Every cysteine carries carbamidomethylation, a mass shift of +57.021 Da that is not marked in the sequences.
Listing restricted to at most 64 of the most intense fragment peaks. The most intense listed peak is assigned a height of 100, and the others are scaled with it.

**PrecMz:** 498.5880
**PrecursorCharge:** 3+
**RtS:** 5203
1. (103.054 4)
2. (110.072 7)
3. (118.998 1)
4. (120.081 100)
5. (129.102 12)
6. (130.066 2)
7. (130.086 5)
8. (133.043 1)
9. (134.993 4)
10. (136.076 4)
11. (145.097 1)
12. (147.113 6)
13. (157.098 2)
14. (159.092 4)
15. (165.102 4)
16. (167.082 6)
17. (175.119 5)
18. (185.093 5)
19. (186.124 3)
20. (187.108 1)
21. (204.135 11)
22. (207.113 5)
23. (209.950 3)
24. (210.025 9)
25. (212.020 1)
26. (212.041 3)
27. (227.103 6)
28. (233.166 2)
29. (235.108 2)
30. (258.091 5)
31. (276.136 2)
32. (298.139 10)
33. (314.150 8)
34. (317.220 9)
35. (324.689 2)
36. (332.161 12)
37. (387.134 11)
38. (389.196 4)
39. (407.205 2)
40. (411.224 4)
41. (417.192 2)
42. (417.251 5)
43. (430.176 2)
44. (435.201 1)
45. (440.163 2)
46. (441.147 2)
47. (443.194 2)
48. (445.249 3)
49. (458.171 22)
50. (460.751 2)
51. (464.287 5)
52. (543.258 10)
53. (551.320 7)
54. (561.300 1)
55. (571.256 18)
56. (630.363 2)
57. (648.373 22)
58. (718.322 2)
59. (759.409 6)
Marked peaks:
immonium F	120.081
y1-18	129.102
y1-17	130.086
a1	133.043
y1	147.113
int(PS-28)	157.098
int(PS-18)	167.082
int(PS)	185.093
y2-18	186.124
y2-17	187.108
y2	204.135
int(SF-28)	207.113
int(PE)	227.103
int(SF)	235.108
b2	258.091
int(FQ)	276.136
int(PEA)	298.139
int(PSF-18)	314.150
y3	317.220
y6(2+)	324.689
int(PSF)	332.161
b3	387.134
int(PEAL)	411.224
a4	430.176
b4-18	440.163
b4	458.171
y4	464.287
a5	543.258
y5	551.320
b5	571.256
y6-18	630.363
y6	648.373
b6	718.322
y7-17	759.409
Best hit: CPEALFQPSFLGK, probability 99%
Calculated mass: 1492.7384 Da; Mass error: +2.5 ppm; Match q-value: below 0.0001; Protein match: Actin (ACT1, P53476); Measured neutral mass: 1492.742 Da; Residues whose order the peaks leave open: C1-P2

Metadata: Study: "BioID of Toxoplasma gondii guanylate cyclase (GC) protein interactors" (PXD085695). The sample was sourced from Toxoplasma gondii RH. Tachyzoites grown in HFF with 160 µM biotin for 18 h, lysed in RIPA; streptavidin magnetic bead capture, stringent washes, on-bead trypsin digestion; nanoLC-MS/MS on CSH C18 (2 h gradient), Q Exactive HF. Sample details: strain: RH; material: tachyzoites (purified from human foreskin fibroblasts); treatment: biotin 160 µM; time: 18 h; medium: D10 medium on human foreskin fibroblasts; extract: streptavidin pull-down of biotinylated proteins, on-bead trypsin digest. The protein sample was treated with trypsin for digestion.